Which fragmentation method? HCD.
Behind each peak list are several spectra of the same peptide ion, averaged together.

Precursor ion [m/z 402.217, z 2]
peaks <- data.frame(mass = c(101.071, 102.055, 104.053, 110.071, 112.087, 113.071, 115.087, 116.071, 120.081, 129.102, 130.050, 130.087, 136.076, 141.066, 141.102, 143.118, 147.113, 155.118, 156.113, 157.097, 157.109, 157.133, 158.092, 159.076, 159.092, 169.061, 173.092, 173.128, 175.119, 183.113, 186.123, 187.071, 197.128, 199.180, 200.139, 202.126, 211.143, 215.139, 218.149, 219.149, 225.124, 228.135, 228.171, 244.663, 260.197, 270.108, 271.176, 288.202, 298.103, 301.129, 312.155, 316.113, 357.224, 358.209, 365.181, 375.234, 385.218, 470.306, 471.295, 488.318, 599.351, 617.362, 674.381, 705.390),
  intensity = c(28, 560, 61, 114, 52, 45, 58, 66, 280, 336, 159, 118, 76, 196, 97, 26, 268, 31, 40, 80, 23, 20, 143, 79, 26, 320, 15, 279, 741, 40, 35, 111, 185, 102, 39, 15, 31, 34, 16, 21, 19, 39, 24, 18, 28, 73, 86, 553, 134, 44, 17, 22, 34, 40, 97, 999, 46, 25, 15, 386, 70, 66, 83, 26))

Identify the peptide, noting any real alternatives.
EGELSLR (very high, 99%)

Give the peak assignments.
102.055 (a1); 112.087 (immonium R-NH3); 157.109 (y1-H2O); 158.092 (y1-NH3); 159.076 (a2); 169.061 (b2-H2O); 175.119 (y1); 187.071 (b2); 244.663 (y4++); 271.176 (y2-NH3); 288.202 (y2); 298.103 (b3-H2O); 316.113 (b3); 357.224 (y3-H2O); 358.209 (y3-NH3); 375.234 (y3); 470.306 (y4-H2O); 471.295 (y4-NH3); 488.318 (y4); 599.351 (y5-H2O); 617.362 (y5); 674.381 (y6)

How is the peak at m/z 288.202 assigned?
Ion: y2. m/z: 288.202. Corresponds to the last 2 residues (LR), charge 1+.

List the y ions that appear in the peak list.
y1, y2, y3, y4, y5 and y6.

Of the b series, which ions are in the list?
b2 and b3.